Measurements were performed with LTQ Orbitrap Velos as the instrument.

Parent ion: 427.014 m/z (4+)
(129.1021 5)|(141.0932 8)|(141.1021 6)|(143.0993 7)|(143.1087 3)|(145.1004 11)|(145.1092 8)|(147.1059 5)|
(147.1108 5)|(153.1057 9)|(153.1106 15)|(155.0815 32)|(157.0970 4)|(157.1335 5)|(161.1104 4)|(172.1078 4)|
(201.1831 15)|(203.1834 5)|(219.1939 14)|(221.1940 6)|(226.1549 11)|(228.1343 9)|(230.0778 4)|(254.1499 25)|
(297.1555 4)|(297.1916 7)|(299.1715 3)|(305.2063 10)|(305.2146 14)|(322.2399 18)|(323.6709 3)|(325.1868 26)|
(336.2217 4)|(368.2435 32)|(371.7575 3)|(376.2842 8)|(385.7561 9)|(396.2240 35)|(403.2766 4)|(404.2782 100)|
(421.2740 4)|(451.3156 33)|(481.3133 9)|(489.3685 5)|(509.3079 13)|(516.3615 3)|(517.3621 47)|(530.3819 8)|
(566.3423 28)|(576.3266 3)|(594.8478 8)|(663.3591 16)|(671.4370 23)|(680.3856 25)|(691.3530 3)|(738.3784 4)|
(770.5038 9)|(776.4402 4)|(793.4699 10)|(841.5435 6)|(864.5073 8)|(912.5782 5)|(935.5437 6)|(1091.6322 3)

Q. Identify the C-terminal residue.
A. Lysine (K)

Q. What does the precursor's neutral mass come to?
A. Mass (neutral) 1704.027 Da, computed as (m/z − 1.00728) × 4.

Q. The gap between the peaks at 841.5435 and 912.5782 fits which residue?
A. Gap of 71.0347 observed, consistent with residue mass 71.0371 for alanine (A).

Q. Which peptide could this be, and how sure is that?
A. (+304.21)-VLPGVAALNDK(+304.21) (high)

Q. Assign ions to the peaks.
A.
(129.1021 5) internal-GV-CO|(141.0932 8) n/a|(141.1021 6) n/a|(143.0993 7) n/a|(143.1087 3) n/a|(145.1004 11) n/a|(145.1092 8) n/a|(147.1059 5) n/a|
(147.1108 5) n/a|(153.1057 9) n/a|(153.1106 15) n/a|(155.0815 32) internal-PG|(157.0970 4) internal-GV|(157.1335 5) n/a|(161.1104 4) n/a|(172.1078 4) n/a|
(201.1831 15) n/a|(203.1834 5) n/a|(219.1939 14) n/a|(221.1940 6) n/a|(226.1549 11) n/a|(228.1343 9) internal-LN|(230.0778 4) internal-ND|(254.1499 25) internal-PGV|
(297.1555 4) n/a|(297.1916 7) n/a|(299.1715 3) internal-ALN|(305.2063 10) n/a|(305.2146 14) whole tag|(322.2399 18) n/a|(323.6709 3) n/a|(325.1868 26) internal-PGVA|
(336.2217 4) n/a|(368.2435 32) n/a|(371.7575 3) n/a|(376.2842 8) a1|(385.7561 9) n/a|(396.2240 35) internal-PGVAA|(403.2766 4) n/a|(404.2782 100) b1|
(421.2740 4) n/a|(451.3156 33) y1|(481.3133 9) n/a|(489.3685 5) a2|(509.3079 13) internal-PGVAAL|(516.3615 3) n/a|(517.3621 47) b2|(530.3819 8) n/a|
(566.3423 28) y2|(576.3266 3) n/a|(594.8478 8) y9++|(663.3591 16) y3-NH3|(671.4370 23) b4|(680.3856 25) y3|(691.3530 3) n/a|(738.3784 4) n/a|
(770.5038 9) b5|(776.4402 4) y4-NH3|(793.4699 10) y4|(841.5435 6) b6|(864.5073 8) y5|(912.5782 5) b7|(935.5437 6) y6|(1091.6322 3) y8